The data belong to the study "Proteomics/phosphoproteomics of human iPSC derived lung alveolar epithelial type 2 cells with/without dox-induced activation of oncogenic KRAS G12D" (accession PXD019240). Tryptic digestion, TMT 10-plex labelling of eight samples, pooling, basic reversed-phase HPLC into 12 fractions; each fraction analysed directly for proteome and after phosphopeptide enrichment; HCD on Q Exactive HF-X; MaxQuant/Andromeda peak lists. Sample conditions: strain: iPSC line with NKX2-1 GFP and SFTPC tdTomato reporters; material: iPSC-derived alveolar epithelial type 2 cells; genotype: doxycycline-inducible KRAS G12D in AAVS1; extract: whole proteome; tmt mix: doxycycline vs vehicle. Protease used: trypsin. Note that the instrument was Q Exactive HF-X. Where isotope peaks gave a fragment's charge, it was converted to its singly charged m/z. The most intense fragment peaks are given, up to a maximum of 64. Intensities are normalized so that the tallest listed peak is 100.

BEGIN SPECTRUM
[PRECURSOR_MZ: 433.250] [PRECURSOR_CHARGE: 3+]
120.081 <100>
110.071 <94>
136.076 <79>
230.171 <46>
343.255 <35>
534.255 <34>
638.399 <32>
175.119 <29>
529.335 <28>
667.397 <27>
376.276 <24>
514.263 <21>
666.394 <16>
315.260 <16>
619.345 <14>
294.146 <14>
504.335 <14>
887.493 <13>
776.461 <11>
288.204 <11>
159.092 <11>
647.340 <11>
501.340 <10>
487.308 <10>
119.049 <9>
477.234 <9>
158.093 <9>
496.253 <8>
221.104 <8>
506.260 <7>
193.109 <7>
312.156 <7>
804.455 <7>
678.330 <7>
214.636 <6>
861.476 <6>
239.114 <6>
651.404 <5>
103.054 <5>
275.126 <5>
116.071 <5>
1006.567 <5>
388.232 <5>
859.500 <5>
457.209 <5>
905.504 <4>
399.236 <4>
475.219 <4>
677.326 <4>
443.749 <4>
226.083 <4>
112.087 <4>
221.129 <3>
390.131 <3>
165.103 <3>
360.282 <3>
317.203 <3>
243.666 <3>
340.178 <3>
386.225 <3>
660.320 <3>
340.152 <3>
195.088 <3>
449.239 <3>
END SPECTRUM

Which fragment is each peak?
376.276 [y1] | 504.335 [y2] | 651.404 [y3] | 317.203 [b1] | 477.234 [b2] | 534.255 [b3] | 647.340 [b4] | 487.308 [y2-NH3] | 449.239 [a2] | 506.260 [a3] | 619.345 [a4] | 120.081 [imm F] | 230.171 [cleaved tag]

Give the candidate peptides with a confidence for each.
(+229.16)-SC(+57.02)GLFQK(+229.16), almost certain

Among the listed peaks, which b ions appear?
b1, b2, b3 and b4.

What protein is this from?
Alpha-fetoprotein (AFP, P02771), residues 415 to 421.

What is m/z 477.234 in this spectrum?
m/z 477.234 is due to b2, that is, the first 2 residues (SC), charge 1+.

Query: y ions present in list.
y1, y2 and y3.